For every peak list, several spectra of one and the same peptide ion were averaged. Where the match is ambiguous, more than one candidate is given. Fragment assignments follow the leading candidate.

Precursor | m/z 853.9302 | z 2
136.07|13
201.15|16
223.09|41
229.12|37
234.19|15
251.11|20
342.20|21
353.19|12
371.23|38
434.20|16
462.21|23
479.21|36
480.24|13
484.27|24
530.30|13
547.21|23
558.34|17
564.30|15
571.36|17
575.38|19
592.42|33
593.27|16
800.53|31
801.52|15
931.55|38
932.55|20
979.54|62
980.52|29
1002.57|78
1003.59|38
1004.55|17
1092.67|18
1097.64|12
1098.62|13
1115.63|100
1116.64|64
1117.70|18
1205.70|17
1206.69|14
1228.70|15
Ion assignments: 234.19 = y2 +SK; 371.23 = y3 +H; 484.27 = y4 +L; 571.36 = y5 +S; 800.53 = y7 +TQ; 931.55 = y8 +M; 1002.57 = y9 +A; 1115.63 = y10 +L; 558.34 = y10++; 1228.70 = y11 +I; 251.11 = b2 +SY; 479.21 = b4 +NN; 592.42 = b5 +I; 353.19 = y3-H2O; 1097.64 = y10-H2O; 1098.62 = y10-NH3; 462.21 = b4-NH3; 575.38 = b5-NH3; 223.09 = a2; 564.30 = a5; 136.07 = Y immonium; 480.24 = b4 iso1; 593.27 = b5 iso1; 801.52 = y7 iso1; 932.55 = y8 iso1; 1003.59 = y9 iso1; 1116.64 = y10 iso1
Call: SYNNILAMTQSLHSK (confidence 99%)
PTMs: none
Intensity explained: 72%
Stretches of unproven order: S1-Y2, T9-Q10, S14-K15

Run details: The biological source of the sample is Zea mays. How were the ions fragmented? By HCD. Fragment m/z values are accurate only to about 0.5.